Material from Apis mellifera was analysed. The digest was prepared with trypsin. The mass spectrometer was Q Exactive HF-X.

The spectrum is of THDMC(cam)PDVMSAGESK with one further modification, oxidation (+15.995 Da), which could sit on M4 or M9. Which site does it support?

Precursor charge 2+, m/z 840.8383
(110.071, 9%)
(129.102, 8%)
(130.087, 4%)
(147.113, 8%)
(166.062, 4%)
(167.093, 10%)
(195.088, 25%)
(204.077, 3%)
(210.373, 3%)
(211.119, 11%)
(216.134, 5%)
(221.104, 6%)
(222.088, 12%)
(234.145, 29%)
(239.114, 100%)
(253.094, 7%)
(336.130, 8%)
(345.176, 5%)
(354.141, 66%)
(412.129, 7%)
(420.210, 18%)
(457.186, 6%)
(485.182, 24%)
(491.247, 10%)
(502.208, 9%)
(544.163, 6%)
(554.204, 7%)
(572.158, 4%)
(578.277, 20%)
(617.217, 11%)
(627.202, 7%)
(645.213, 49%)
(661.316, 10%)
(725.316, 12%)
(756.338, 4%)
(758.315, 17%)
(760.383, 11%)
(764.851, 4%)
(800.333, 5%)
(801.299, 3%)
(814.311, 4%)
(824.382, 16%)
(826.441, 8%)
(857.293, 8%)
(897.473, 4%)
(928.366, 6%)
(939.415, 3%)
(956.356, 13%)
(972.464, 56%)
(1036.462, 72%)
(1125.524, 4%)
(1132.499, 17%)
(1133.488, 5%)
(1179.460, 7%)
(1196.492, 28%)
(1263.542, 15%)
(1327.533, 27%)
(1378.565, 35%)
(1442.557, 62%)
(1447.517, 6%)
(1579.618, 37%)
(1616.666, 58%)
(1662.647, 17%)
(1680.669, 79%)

Evidence: b5 at 645.213, y10 at 1036.462 and y11 at 1196.492. Fits M9. Does not fit M4. Result: site M9, THDMC(cam)PDVM(ox)SAGESK.

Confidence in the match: confident
Peak labels: imm H at 110.071; y1-18 at 129.102; y1-17 at 130.087; y1 at 147.113; a2 at 211.119; y2-18 at 216.134; b2-18 at 221.104; y2 at 234.145; b2 at 239.114; int HD at 253.094; b3-18 at 336.130; y3-18 at 345.176; b3 at 354.141; y4 at 420.210; a4 at 457.186; b4 at 485.182; y5 at 491.247; int HDMC(cam) at 544.163; y6 at 578.277; a5 at 617.217; b5-18 at 627.202; b5 at 645.213; y7-64 at 661.316; y7 at 725.316; y8-64 at 760.383; y8 at 824.382; b7 at 857.293; a8 at 928.366; y9 at 939.415; b8 at 956.356; y10-64 at 972.464; y10 at 1036.462; y11-64 at 1132.499; y11-17 at 1179.460; y11 at 1196.492; y12-64 at 1263.542; y12 at 1327.533; y13-64 at 1378.565; y13 at 1442.557; b13 at 1447.517; y14 at 1579.618; precursor at 1680.669